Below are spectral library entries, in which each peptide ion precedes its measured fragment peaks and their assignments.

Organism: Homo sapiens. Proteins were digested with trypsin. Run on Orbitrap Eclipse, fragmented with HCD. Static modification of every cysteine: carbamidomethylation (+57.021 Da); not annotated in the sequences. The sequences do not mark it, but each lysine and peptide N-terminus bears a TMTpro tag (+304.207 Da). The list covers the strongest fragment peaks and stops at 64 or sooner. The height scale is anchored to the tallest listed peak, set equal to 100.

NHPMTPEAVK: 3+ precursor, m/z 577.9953
110.071	8	immonium H
153.102	7	?
171.113	2	internal AV
181.610	2	?
199.108	11	internal TP
201.105	12	internal PM-28
227.102	13	internal PE
229.100	11	internal PM
230.170	6	?
233.095	2	internal MT
233.180	2	?
235.119	2	internal HP
264.664	17	?
278.662	32	b2^2+
286.122	2	?
298.140	13	internal PEA
305.214	6	tag ion
310.140	2	internal TPE-18
312.138	13	internal PMT-18
313.191	2	?
322.241	2	?
327.188	15	b3^2+
328.150	2	internal TPE
330.148	8	internal PMT
348.149	2	?
354.709	4	?
369.213	3	?
378.711	19	?
388.288	3	?
391.262	4	a1
392.708	10	b4^2+
397.208	2	internal PEAV
399.188	3	internal TPEA
418.255	3	?
419.257	44	b1
421.219	3	?
424.264	7	y5^2+
425.714	2	?
429.235	3	?
434.227	20	b5-18^2+
443.232	4	b5^2+
450.317	3	?
451.320	46	y1
511.295	2	?
512.326	3	?
527.319	2	?
528.321	37	a2
539.290	5	b2-17
550.388	22	y2
555.314	5	?
556.282	4	b7^2+
556.316	100	b2
621.425	27	y3
653.369	3	b3
732.457	4	y4-18
750.467	13	y4
756.414	4	a4
784.409	6	b4
846.517	2	?
847.519	32	y5
857.461	3	a5
867.445	6	b5-18
885.456	2	b5
948.567	6	y6
Match confidence: 99%

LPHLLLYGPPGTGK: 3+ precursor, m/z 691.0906
110.071	9	immonium H
155.081	4	internal GP
181.610	3	?
199.180	1	internal LL-28
207.124	1	internal PH-28
227.175	1	internal LL
230.170	3	?
233.180	1	?
235.119	5	internal PH
258.179	3	?
304.714	2	?
305.214	4	tag ion
312.711	20	?
324.704	1	y4-18^2+
326.207	3	?
326.708	100	b3^2+
348.203	2	internal PHL
369.253	6	?
373.230	5	y5-18^2+
382.235	7	y5^2+
383.250	58	b4^2+
388.287	2	?
390.303	5	a1
417.296	1	?
418.298	36	b1
421.756	1	y6-18^2+
425.795	5	?
430.761	17	y6^2+
439.792	20	b5^2+
451.320	5	y1
461.287	2	internal PHLL
471.361	1	?
496.335	3	b6^2+
508.341	10	y2
515.351	16	b2
609.389	6	y3
624.415	2	a3
648.400	1	y4-18
652.410	17	b3
666.410	9	y4
700.380	1	?
737.499	2	a4
745.452	2	y5-18
763.462	20	y5
765.493	5	b4
842.504	1	y6-18
860.515	12	y6
878.577	4	b5
917.536	8	y7
991.662	2	b6
1080.599	3	y8
Match confidence: 99%

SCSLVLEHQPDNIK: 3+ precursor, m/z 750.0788
110.071	38	immonium H
136.075	13	?
155.092	9	?
175.118	5	?
180.280	4	?
181.609	33	?
181.615	9	?
227.101	9	?
230.169	12	?
233.179	7	?
249.097	7	internal EH-18
266.124	20	internal HQ
267.108	8	internal EH
305.213	13	tag ion
327.128	9	internal PDN
356.144	6	?
362.701	5	?
367.693	7	?
376.699	8	?
377.156	5	internal EHQ-18
380.191	4	internal LEH
388.286	8	?
392.244	5	b1
395.166	5	internal EHQ
418.297	5	?
426.233	15	?
451.318	64	y1
482.775	10	?
500.790	9	y6-18^2+
508.250	4	internal LEHQ
508.340	8	?
564.402	10	y2
601.828	5	?
615.327	5	?
615.825	23	b8^2+
624.338	31	?
639.306	19	b3
664.340	4	?
665.858	4	?
678.444	25	y3
679.854	26	b9^2+
724.396	7	a4
734.381	7	b4-18
744.402	9	prec-17^3+
752.390	54	b4
793.469	8	y4
823.466	6	a5
850.455	4	?
851.458	72	b5
889.521	6	?
890.523	100	y5
964.542	32	b6
1001.555	8	y6-17
1018.579	4	y6
1044.542	6	?
1047.053	7	?
1065.587	5	a7
1092.573	5	?
1093.584	76	b7
1152.459	7	?
1230.642	7	b8
1341.771	4	?
1342.773	5	?
1358.701	5	b9
Match confidence: 99%